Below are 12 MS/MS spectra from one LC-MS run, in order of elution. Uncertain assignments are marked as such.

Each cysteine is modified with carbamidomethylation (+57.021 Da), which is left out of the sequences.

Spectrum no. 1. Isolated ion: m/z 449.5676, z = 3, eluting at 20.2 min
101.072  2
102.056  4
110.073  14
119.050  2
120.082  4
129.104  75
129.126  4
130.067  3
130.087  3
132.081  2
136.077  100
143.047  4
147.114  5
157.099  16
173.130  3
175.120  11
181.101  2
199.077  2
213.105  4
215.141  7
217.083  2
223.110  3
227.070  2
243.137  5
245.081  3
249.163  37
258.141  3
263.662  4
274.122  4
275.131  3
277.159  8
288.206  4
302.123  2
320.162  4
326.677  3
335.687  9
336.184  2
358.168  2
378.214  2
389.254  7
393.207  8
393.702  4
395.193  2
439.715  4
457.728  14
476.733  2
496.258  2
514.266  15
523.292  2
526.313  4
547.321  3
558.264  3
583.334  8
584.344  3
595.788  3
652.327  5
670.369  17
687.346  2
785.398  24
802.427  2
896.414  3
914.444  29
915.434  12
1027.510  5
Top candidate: GVYLEDSGHTLR
Certainty: secure
Modified residues: none | Share of listed intensity explained: 80% | Bonds covered: 10 of 11 | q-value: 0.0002 | Organism: Homo sapiens
Fragment assignments:
175.120  y1
288.206  y2
389.254  y3
526.313  y4
263.662  y4²⁺
583.334  y5
670.369  y6
335.687  y6²⁺
785.398  y7
393.207  y7²⁺
914.444  y8
457.728  y8²⁺
1027.510  y9
514.266  y9²⁺
595.788  y10²⁺
157.099  b2
320.162  b3
326.677  y6-H2O²⁺
896.414  y8-H2O
129.104  a2
215.141  int(TL)
217.083  int(ED-CO)
227.070  int(ED-H2O)
243.137  int(LE)
245.081  int(ED)
249.163  int(YL-CO)
277.159  int(YL)
102.056  imm. E
110.073  imm. H
136.077  imm. Y

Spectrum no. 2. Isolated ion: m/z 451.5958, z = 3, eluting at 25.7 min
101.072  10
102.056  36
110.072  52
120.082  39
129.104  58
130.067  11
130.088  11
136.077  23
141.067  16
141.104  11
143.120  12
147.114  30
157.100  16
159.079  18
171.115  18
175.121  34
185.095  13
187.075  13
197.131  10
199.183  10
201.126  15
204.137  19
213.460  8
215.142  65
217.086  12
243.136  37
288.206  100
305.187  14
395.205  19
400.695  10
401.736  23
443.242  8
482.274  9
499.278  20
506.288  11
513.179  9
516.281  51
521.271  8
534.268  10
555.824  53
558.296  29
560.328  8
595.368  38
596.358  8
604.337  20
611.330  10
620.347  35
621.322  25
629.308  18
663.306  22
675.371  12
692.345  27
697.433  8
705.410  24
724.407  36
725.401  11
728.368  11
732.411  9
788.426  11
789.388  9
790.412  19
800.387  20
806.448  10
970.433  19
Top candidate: LELLRPDPNTGK
Certainty: secure
Modified residues: none | Share of listed intensity explained: 33% | Bonds covered: 8 of 11 | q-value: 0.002 | Organism: Homo sapiens
Fragment assignments:
147.114  y1
204.137  y2
305.187  y3
516.281  y5
728.368  y7
499.278  y9²⁺
555.824  y10²⁺
620.347  y11²⁺
243.136  b2
129.104  y1-H2O
130.088  y1-NH3
611.330  y11-H2O²⁺
215.142  a2
102.056  imm. E

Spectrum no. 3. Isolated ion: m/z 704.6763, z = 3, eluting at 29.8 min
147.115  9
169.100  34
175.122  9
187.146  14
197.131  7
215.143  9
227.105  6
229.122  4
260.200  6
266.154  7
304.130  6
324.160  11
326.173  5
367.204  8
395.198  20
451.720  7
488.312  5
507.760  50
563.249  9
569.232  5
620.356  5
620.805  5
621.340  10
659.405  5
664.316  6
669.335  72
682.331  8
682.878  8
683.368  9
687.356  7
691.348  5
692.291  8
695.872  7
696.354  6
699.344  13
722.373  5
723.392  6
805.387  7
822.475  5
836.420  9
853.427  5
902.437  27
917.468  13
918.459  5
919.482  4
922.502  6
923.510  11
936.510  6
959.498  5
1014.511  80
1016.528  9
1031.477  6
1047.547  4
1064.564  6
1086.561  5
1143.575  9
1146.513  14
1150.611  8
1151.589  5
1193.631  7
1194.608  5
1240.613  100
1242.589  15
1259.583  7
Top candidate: HESGASIK[+43.0058]IDEPLEGSEDR
Certainty: uncertain
Fragment assignments:
175.122  y1
563.249  y5
692.291  y6
805.387  y7
902.437  y8
451.720  y8²⁺
1031.477  y9
1146.513  y10
1259.583  y11
569.232  b6
682.331  b7
853.427  b8
664.316  b7-H2O

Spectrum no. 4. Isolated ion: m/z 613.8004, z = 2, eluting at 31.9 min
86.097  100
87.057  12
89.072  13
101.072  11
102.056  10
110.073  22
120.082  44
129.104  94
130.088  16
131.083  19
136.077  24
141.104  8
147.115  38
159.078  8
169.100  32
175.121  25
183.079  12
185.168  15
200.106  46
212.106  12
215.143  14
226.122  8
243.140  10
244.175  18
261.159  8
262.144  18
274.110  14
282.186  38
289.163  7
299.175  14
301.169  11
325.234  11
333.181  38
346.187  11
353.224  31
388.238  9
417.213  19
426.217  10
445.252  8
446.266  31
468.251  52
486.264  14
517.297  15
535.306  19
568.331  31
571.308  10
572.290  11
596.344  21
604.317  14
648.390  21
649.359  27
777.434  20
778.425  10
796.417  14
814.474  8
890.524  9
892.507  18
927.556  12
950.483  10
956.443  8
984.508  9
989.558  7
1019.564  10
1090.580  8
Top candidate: VGNCFGFVGNR
Certainty: probable
Modified residues: only the fixed ones | Share of listed intensity explained: 20% | Bonds covered: 7 of 10 | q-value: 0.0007 | Organism: Homo sapiens
Fragment assignments:
175.121  y1
289.163  y2
346.187  y3
445.252  y4
649.359  y6
796.417  y7
956.443  y8
129.104  a2
87.057  imm. N
120.082  imm. F

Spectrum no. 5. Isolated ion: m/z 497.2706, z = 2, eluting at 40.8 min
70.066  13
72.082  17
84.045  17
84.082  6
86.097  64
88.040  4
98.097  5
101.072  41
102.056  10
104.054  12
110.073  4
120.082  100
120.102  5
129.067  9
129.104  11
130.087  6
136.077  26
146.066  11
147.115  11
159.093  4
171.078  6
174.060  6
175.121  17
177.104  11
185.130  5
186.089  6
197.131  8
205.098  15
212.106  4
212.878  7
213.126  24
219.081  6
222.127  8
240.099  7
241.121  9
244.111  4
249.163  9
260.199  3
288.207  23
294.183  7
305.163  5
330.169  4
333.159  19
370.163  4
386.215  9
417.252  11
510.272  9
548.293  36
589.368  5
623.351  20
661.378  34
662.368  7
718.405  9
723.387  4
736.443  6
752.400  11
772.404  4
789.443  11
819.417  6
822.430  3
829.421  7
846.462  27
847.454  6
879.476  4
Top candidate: FGQIMEIR
Certainty: secure
Modified residues: none | Share of listed intensity explained: 58% | Bonds covered: 7 of 7 | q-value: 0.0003
Fragment assignments:
175.121  y1
288.207  y2
417.252  y3
548.293  y4
661.378  y5
789.443  y6
846.462  y7
205.098  b2
333.159  b3
819.417  b7
772.404  y6-NH3
386.215  y6-H2O²⁺
177.104  a2
305.163  a3
186.089  int(GQ)
84.045  imm. E-H2O
86.097  imm. L/I
101.072  imm. Q
102.056  imm. E
104.054  imm. M
120.082  imm. F

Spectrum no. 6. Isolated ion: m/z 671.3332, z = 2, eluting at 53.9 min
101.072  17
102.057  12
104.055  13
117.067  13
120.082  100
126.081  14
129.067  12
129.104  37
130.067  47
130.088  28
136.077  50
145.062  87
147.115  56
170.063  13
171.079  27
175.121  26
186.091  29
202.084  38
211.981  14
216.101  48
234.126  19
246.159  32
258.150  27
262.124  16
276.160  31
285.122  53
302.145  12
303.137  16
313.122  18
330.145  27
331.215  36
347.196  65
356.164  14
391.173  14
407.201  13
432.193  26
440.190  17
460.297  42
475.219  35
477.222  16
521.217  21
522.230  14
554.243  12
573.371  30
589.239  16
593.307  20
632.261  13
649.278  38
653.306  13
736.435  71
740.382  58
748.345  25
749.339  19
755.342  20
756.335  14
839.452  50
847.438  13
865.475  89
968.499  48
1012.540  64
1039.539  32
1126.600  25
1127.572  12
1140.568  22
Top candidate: SNTAEVFFDGVR
Certainty: secure
Modified residues: none | Share of listed intensity explained: 28% | Bonds covered: 8 of 11 | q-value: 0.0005 | Organism: Homo sapiens
Fragment assignments:
175.121  y1
331.215  y3
593.307  y5
740.382  y6
839.452  y7
968.499  y8
1039.539  y9
1140.568  y10
202.084  b2
303.137  b3
749.339  b7
285.122  b3-H2O
356.164  b4-H2O
102.057  imm. E
120.082  imm. F

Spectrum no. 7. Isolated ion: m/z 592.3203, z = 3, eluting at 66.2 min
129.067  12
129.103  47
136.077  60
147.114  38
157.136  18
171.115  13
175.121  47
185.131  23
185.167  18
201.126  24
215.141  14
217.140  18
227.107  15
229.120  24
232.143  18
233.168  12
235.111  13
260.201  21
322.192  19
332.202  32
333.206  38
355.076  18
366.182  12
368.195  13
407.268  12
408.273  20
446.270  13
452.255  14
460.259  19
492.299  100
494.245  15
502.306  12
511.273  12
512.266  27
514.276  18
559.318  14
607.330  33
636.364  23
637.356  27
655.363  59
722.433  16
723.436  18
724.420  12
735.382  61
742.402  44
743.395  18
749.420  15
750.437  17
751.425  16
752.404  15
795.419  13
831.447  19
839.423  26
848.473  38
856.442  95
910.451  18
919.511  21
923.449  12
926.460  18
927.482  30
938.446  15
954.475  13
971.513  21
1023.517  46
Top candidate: GAVEHLQLANSYGLFR
Certainty: secure
Modified residues: none | Share of listed intensity explained: 54% | Bonds covered: 11 of 15 | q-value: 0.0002 | Organism: Homo sapiens
Fragment assignments:
175.121  y1
322.192  y2
492.299  y4
655.363  y5
742.402  y6
856.442  y7
927.482  y8
129.067  b2
494.245  b5
607.330  b6
735.382  b7
368.195  b7²⁺
848.473  b8
919.511  b9
460.259  b9²⁺
839.423  y7-NH3
910.451  y8-NH3
512.266  y9-NH3²⁺
831.447  b8-NH3
157.136  int(LA-CO)
171.115  int(AV)
185.131  int(LA)
201.126  int(VE-CO)
229.120  int(VE)
366.182  int(VEH)
136.077  imm. Y

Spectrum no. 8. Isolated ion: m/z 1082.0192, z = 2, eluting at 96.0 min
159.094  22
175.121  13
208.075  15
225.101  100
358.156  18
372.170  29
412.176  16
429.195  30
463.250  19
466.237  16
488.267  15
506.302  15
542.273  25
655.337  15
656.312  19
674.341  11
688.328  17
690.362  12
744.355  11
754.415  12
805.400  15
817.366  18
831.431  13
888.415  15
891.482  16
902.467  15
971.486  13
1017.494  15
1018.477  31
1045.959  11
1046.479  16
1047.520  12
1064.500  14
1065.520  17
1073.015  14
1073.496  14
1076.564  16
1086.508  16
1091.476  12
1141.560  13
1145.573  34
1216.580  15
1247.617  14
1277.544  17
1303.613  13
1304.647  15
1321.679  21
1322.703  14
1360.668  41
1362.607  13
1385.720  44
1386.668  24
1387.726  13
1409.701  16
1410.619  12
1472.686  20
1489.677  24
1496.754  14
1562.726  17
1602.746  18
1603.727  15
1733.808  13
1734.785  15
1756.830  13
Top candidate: GNWAMLEGSAGADASFSSLYK at M+1
Certainty: probable
Modified residues: none | Share of listed intensity explained: 17% | Bonds covered: 9 of 20 | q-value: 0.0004 | Organism: Homo sapiens
Fragment assignments:
831.431  y7
902.467  y8
1017.494  y9
1216.580  y12
1303.613  y13
1489.677  y15
1602.746  y16
1733.808  y17
358.156  b3
429.195  b4
159.094  imm. W

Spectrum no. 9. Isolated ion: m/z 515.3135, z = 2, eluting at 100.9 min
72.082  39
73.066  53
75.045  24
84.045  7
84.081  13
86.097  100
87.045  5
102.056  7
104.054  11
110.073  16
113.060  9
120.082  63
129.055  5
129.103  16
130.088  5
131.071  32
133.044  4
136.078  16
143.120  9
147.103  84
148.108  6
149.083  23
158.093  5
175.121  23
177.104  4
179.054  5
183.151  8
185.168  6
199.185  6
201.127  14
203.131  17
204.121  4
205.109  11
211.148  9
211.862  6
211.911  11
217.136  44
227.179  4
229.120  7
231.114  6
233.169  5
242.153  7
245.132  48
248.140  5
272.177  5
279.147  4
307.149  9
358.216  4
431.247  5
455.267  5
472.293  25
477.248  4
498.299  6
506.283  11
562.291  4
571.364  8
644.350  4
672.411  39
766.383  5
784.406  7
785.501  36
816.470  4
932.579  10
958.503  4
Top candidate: PFITVPLSR
Certainty: secure
Modified residues: none | Share of listed intensity explained: 47% | Bonds covered: 5 of 8 | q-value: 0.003 | Organism: Homo sapiens
Fragment assignments:
175.121  y1
472.293  y4
571.364  y5
672.411  y6
785.501  y7
245.132  b2
358.216  b3
158.093  y1-NH3
455.267  y4-NH3
217.136  a2
183.151  int(PL-CO)
201.127  int(TV)
211.148  int(PL)
72.082  imm. V
86.097  imm. L/I
120.082  imm. F

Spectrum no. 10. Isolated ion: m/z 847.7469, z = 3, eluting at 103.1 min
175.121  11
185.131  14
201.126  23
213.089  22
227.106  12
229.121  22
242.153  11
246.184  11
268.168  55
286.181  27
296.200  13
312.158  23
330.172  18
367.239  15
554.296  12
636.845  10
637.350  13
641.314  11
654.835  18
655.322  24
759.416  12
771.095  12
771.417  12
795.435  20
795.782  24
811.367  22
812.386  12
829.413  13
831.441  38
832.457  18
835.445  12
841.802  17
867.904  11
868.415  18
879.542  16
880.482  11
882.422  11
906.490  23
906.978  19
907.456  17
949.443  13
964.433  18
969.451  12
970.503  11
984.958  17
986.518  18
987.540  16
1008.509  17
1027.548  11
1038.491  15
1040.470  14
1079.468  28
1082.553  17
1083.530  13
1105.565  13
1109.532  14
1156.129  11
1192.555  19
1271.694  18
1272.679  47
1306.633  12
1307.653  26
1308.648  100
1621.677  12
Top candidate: ETVLQAYISNDLLDCYSHNQR at M+2
Certainty: probable
Modified residues: only the fixed ones | Share of listed intensity explained: 19% | Bonds covered: 10 of 20 | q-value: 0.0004 | Organism: Homo sapiens
Fragment assignments:
175.121  y1
554.296  y4
641.314  y5
964.433  y7
1192.555  y9
811.367  y13²⁺
867.904  y14²⁺
949.443  y15²⁺
984.958  y16²⁺
330.172  b3
1040.470  y17-NH3²⁺
213.089  b2-H2O
312.158  b3-H2O
987.540  b9-H2O

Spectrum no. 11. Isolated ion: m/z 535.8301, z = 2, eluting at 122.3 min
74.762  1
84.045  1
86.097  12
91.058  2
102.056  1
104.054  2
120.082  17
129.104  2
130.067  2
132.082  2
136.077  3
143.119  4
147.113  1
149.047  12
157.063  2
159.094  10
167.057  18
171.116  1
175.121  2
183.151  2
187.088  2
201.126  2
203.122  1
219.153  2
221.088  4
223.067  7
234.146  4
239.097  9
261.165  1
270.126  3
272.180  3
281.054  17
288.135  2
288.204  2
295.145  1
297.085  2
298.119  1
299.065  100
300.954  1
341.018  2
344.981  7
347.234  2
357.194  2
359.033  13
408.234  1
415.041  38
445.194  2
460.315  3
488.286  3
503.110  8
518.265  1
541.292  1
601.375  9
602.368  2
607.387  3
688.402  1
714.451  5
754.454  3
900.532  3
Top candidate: GIWILAELR
Certainty: favoured
Fragment assignments:
175.121  y1
288.204  y2
488.286  y4
601.375  y5
714.451  y6
900.532  y7
171.116  b2
357.194  b3
143.119  a2
84.045  imm. E-H2O
86.097  imm. L/I
102.056  imm. E
159.094  imm. W

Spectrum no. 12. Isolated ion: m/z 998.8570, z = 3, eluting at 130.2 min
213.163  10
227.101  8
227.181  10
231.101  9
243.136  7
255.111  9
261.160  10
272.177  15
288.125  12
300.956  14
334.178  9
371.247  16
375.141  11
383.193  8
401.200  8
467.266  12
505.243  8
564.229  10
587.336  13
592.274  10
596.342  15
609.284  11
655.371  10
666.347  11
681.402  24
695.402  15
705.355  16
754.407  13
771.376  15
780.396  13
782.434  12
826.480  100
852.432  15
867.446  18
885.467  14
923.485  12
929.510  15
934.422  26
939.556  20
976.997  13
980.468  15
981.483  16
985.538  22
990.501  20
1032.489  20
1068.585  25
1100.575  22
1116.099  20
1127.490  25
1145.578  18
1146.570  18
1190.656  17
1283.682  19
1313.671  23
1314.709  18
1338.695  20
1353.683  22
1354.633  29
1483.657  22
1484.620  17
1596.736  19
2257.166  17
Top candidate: VLLQGNEDYINASYVNMEIPAANLVNK at M+2
Certainty: probable
Modified residues: none | Share of listed intensity explained: 25% | Bonds covered: 10 of 26 | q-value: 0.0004 | Organism: Homo sapiens
Fragment assignments:
261.160  y2
826.480  y8
939.556  y9
1068.585  y10
1313.671  y12
867.446  y16²⁺
213.163  b2
754.407  b7
1032.489  b9
1145.578  b10

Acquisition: Sample source (organism): Homo sapiens. Sample details: strain: HK-2; material: cells. The protease used was trypsin. The spectra come from Q Exactive, and fragmentation was by HCD.